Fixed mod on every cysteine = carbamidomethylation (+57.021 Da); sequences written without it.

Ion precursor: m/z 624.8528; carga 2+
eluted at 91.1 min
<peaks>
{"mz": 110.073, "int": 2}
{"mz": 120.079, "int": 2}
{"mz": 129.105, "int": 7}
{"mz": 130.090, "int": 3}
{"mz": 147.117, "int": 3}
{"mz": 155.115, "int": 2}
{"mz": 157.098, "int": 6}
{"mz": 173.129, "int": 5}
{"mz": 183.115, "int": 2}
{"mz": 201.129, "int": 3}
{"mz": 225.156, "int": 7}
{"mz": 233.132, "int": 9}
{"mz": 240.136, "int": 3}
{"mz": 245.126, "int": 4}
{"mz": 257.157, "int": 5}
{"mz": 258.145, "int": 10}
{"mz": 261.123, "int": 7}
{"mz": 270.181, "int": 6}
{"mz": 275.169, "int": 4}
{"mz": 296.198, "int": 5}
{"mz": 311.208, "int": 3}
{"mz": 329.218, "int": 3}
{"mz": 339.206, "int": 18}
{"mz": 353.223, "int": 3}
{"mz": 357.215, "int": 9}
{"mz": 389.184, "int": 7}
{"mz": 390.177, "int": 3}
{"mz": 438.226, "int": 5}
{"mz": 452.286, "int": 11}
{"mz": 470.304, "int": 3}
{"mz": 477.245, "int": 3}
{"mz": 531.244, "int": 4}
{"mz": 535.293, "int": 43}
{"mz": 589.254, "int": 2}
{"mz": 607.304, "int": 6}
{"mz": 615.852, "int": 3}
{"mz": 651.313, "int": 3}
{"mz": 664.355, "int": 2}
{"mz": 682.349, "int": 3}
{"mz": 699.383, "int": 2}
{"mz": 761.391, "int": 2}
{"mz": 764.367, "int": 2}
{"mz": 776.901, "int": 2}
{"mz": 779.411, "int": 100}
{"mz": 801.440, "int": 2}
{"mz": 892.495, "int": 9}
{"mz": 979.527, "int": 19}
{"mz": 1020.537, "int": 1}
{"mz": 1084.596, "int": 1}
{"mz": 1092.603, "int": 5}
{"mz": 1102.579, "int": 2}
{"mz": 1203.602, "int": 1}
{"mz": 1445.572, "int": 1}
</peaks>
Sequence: GVLSLPFPYQK - almost certain, 99%
Calculated monoisotopic mass: 1247.6914 Da | Stretches of unproven order: G1-V2, P8-Y9
What each peak is:
275.169 → y2
535.293 → y4
682.349 → y5
779.411 → y6
892.495 → y7
979.527 → y8
1092.603 → y9
157.098 → b2
270.181 → b3
357.215 → b4
470.304 → b5
1102.579 → b10
258.145 → y2-17
339.206 → b4-18
452.286 → b5-18
1084.596 → b10-18
329.218 → a4
615.852 → parent-18^2
261.123 → int(PY)
389.184 → int(PYQ)
120.079 → imm F

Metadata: Proteins were proteolysed with trypsin. Note that the instrument was TripleTOF 5600.